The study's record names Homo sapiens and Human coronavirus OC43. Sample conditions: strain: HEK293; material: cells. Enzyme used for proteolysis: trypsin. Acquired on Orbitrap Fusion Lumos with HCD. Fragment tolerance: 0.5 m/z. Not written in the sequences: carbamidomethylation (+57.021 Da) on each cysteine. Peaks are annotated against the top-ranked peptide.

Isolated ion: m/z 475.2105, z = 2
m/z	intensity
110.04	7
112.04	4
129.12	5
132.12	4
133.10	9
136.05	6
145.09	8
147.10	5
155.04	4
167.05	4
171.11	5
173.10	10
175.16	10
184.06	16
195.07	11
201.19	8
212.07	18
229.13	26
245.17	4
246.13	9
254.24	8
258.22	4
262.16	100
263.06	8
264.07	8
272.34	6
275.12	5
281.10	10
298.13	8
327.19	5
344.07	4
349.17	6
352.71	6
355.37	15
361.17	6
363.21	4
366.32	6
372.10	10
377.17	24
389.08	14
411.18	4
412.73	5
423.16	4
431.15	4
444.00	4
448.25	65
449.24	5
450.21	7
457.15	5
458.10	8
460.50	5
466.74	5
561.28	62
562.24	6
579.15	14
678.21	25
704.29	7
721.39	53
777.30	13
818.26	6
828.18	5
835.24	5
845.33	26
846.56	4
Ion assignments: 175.16 (y1) | 262.16 (y2) | 377.17 (y3) | 448.25 (y4) | 561.28 (y5) | 281.10 (y5++) | 721.39 (y6) | 229.13 (b2) | 389.08 (b3) | 245.17 (y2-NH3) | 704.29 (y6-NH3) | 212.07 (b2-NH3) | 372.10 (b3-NH3) | 201.19 (a2) | 449.24 (y4 M+1) | 562.24 (y5 M+1)
First choice: NNCLADSR, 0.99
Mods: only the fixed ones
Chemical formula: C35H60N14O15S
Calculated monoisotopic mass: 948.4083 Da
Precursor mass error: -2.0 ppm
Share of listed intensity explained: 54%
Bonds covered: 6 of 7
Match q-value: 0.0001
Observed mass: 948.406 Da
Order not shown by the fragments: none